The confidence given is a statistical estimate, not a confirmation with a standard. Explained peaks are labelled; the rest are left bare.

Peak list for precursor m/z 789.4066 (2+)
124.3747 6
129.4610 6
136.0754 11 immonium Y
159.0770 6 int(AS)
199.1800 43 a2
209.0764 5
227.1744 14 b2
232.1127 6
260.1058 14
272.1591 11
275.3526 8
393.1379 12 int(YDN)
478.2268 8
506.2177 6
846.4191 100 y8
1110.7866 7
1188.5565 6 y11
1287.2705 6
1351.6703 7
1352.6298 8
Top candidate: IIYDNIPTDVEASK
How sure: uncertain

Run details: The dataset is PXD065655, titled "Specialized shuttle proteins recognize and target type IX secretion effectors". Taxonomy: Flavobacterium johnsoniae. Sample conditions: strain: CJ1827 (streptomycin-resistant derivative of ATCC 17061); material: cell lysate; medium: Casitone Yeast Extract (CYE); extract: anti-GFP co-immunoprecipitation after DSSO cross-linking. Proteolytic enzyme: trypsin. Run on Q Exactive Plus. Where isotope peaks gave a fragment's charge, it was converted to its singly charged m/z.